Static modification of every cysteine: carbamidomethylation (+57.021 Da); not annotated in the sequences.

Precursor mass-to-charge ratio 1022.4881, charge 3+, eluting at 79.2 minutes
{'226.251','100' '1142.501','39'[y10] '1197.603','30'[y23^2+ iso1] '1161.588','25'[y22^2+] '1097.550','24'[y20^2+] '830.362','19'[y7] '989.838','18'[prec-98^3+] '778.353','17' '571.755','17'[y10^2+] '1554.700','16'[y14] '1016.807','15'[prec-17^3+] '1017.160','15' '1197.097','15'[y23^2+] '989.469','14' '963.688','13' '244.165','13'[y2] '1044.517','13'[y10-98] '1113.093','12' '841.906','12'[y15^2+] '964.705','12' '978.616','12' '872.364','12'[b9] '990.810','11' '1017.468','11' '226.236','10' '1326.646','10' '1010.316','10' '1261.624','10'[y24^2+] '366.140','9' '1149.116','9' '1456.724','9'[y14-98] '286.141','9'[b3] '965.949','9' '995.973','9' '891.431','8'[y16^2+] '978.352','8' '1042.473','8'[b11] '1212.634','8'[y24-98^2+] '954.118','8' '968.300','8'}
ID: LGDEEEAGAGLLEVKPESVPTNPHGQS[Phospho]PK - fairly high
Mods: phosphorylation on S27
Precursor mass error: +1.1 ppm
Intensity explained: 51%
Bond coverage: 12 of 28

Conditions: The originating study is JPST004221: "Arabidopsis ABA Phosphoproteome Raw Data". Sample source (organism): Arabidopsis thaliana. Experimental condition: strain: Col-0; genotype: wild type; material: shoot; treatment: abscisic acid (ABA); dose: 50 µM; time: 90 min; extract: phosphopeptide enrichment (HAMMOC). The sample was digested using trypsin. Acquisition: HCD on Q Exactive.